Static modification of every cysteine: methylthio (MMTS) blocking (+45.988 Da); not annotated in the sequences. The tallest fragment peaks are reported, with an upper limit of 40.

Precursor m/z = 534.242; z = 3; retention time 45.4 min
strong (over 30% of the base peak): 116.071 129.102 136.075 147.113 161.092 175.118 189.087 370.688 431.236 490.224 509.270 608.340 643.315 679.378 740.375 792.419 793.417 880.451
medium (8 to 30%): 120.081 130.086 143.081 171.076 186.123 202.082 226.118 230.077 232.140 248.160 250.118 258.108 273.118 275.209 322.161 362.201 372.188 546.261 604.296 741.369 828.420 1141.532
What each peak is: 147.113 (y1 +K), 275.209 (y2 +K), 1141.532 (y10), 129.102 (y1-H2O), 130.086 (y1-NH3), 136.075 (immonium Y)
Likeliest peptide: MDNVSGEEEYATKK - 60%; alternatively anything else - 40%
Probably co-isolated: TSSNAVFNTK [z=2] - 189.087 (b2), 248.160 (y2), 362.201 (y3), 509.270 (y4), 608.340 (y5), 679.378 (y6), 793.417 (y7), 880.451 (y8)

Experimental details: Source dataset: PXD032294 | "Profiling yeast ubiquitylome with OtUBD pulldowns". The material is from Saccharomyces cerevisiae. Conditions of this sample: material: whole cell lysate, affinity pulldown eluate; medium: YPD; time: mid-exponential phase. Enzyme used for proteolysis: trypsin. The instrument in this experiment was Q Exactive.